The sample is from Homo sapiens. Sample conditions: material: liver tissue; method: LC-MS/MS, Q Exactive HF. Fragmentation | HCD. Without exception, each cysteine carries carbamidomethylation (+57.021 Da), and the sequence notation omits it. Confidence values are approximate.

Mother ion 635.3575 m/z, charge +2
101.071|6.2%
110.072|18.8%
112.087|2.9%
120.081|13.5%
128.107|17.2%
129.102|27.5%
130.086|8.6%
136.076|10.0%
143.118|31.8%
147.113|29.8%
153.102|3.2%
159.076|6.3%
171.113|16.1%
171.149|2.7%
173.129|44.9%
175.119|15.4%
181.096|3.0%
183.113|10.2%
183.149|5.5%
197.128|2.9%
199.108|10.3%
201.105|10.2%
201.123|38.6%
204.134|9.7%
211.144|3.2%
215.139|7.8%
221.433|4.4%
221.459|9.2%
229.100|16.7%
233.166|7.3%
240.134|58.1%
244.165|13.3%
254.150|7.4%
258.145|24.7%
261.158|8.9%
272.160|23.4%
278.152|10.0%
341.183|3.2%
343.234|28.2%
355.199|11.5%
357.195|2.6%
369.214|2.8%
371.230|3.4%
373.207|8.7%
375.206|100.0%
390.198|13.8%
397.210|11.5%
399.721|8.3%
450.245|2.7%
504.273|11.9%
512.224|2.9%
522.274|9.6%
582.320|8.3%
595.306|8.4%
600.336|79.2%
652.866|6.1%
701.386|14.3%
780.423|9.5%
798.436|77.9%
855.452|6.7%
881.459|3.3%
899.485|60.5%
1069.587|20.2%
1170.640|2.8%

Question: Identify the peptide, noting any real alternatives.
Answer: VTGITPTPLGEGK
Conf.: 0.99

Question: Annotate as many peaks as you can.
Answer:
600.336: y6
798.436: y8
899.485: y9
240.134: b3-H2O
173.129: a2
201.123: b2
143.118: int GI-CO
147.113: y1
343.234: a4
129.102: y1-H2O
258.145: b3
272.160: int TGI
1069.587: y11
171.113: int GI
701.386: y7
390.198: y4
397.210: int TPTP
199.108: int TP
183.113: b2-H2O
204.134: y2
780.423: y8-H2O
373.207: int TGIT
130.086: y1-NH3
595.306: int PTPLGE
582.320: y6-H2O
399.721: y8++
215.139: int IT
254.150: int TGI-H2O
159.076: int TG
183.149: int PL-CO
371.230: b4
211.144: int PL
181.096: int TP-H2O
197.128: int IT-H2O
369.214: int GITP
1170.640: y12
450.245: y9++

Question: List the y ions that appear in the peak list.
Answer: y1, y2, y4, y6, y7, y8, y9, y11 and y12.

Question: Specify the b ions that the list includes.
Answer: b2, b3 and b4.

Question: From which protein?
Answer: C-1-tetrahydrofolate synthase, cytoplasmic (MTHFD1, P11586), residues 374 to 386.